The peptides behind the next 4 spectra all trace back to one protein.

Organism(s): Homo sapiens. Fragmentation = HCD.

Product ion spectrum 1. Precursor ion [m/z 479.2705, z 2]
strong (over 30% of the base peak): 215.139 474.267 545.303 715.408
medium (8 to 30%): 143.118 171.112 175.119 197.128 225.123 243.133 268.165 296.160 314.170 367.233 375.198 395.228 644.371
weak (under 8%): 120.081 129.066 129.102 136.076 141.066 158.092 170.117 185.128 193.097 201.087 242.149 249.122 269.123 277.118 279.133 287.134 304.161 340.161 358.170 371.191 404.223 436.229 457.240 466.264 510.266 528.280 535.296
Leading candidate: ELAVAVAER
Posterior probability: 99%
Fragment annotation:
* 175.119 = y_1
* 304.161 = y_2
* 375.198 = y_3
* 474.267 = y_4
* 545.303 = y_5
* 644.371 = y_6
* 715.408 = y_7
* 243.133 = b_2
* 314.170 = b_3
* 158.092 = y_1-NH3
* 287.134 = y_2-NH3
* 358.170 = y_3-NH3
* 457.240 = y_4-NH3
* 528.280 = y_5-NH3
* 225.123 = b_2-H2O
* 296.160 = b_3-H2O
* 395.228 = b_4-H2O
* 466.264 = b_5-H2O
* 215.139 = a_2
* 143.118 = internal AV-CO
* 171.112 = internal AV
* 185.128 = internal LA
* 201.087 = internal AE
* 242.149 = internal AVA
* 371.191 = internal AVAE

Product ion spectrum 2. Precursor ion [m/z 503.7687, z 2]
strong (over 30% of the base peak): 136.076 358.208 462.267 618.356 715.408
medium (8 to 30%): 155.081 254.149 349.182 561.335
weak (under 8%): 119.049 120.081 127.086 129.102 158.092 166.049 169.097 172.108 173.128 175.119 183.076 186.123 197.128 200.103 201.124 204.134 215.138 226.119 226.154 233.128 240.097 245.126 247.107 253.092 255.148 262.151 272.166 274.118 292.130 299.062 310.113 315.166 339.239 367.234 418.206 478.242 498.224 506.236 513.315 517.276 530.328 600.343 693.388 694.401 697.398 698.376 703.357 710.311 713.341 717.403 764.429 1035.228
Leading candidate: AGYPGVLSSR
Posterior probability: 99%
Fragment annotation:
* 175.119 = y_1
* 262.151 = y_2
* 349.182 = y_3
* 462.267 = y_4
* 561.335 = y_5
* 618.356 = y_6
* 715.408 = y_7
* 358.208 = y_7 2+
* 292.130 = b_3
* 158.092 = y_1-NH3
* 245.126 = y_2-NH3
* 272.166 = y_5-H2O 2+
* 600.343 = y_6-H2O
* 697.398 = y_7-H2O
* 698.376 = y_7-NH3
* 274.118 = b_3-H2O
* 127.086 = internal PG-CO
* 155.081 = internal PG
* 173.128 = internal LS-CO
* 201.124 = internal LS
* 254.149 = internal PGV
* 367.234 = internal PGVL
* 136.076 = immonium Y

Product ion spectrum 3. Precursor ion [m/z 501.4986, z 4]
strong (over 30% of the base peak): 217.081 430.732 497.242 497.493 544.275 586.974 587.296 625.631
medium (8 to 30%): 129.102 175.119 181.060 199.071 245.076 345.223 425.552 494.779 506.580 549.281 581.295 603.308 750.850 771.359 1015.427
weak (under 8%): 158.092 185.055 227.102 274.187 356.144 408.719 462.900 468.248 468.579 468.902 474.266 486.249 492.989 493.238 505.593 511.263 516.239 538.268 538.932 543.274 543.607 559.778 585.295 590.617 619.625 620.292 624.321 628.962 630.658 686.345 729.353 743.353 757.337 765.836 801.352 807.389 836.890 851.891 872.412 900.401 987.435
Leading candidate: KDELNEREETREEAVR
Posterior probability: 99%
Fragment annotation:
* 175.119 = y_1
* 274.187 = y_2
* 345.223 = y_3
* 474.266 = y_4
* 603.308 = y_5
* 430.732 = y_7 2+
* 559.778 = y_9 2+
* 425.552 = y_10 3+
* 506.580 = y_12 3+
* 544.275 = y_13 3+
* 625.631 = y_15 3+
* 158.092 = y_1-NH3
* 585.295 = y_5-H2O
* 750.850 = y_12-NH3 2+
* 807.389 = y_13-NH3 2+
* 227.102 = b_2-NH3
* 356.144 = b_3-NH3
* 468.248 = b_4-H2O
* 497.242 = precursor-NH3 4+
* 217.081 = internal DE-CO
* 245.076 = internal DE
* 516.239 = internal REET
* 497.493 = precursor-NH3 4+ M+1

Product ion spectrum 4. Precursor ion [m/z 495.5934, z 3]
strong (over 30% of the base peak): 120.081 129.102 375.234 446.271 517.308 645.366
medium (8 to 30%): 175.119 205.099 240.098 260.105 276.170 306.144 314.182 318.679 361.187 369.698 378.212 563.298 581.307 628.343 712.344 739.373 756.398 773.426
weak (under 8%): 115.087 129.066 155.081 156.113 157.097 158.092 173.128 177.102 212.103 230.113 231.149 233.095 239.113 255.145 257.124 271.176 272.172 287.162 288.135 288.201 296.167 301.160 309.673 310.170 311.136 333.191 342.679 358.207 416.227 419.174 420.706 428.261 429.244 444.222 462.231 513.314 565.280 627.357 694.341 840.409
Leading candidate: FKGFTMQQAASLR
Posterior probability: 98%
Fragment annotation:
* 175.119 = y_1
* 288.201 = y_2
* 375.234 = y_3
* 446.271 = y_4
* 517.308 = y_5
* 645.366 = y_6
* 773.426 = y_7
* 276.170 = b_2
* 333.191 = b_3
* 581.307 = b_5
* 712.344 = b_6
* 840.409 = b_7
* 420.706 = b_7 2+
* 158.092 = y_1-NH3
* 271.176 = y_2-NH3
* 358.207 = y_3-NH3
* 428.261 = y_4-H2O
* 429.244 = y_4-NH3
* 627.357 = y_6-H2O
* 628.343 = y_6-NH3
* 314.182 = y_6-H2O 2+
* 756.398 = y_7-NH3
* 378.212 = y_7-H2O 2+
* 444.222 = y_8-NH3 2+
* 563.298 = b_5-H2O
* 694.341 = b_6-H2O
* 177.102 = internal GF-CO
* 205.099 = internal GF
* 212.103 = internal AAS-H2O
* 230.113 = internal AAS
* 233.095 = internal TM
* 257.124 = internal QQ
* 260.105 = internal MQ
* 288.135 = internal GFT-H2O
* 306.144 = internal GFT
* 120.081 = immonium F

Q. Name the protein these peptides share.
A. Retinaldehyde-binding protein 1 (RLBP1, P12271).

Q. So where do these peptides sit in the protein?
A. KDELNEREETREEAVR (49-64), ELAVAVAER (79-87), AGYPGVLSSR (142-151), FKGFTMQQAASLR (204-216).

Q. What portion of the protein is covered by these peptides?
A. The peptides include 48 of the 317 residues of the protein (15%).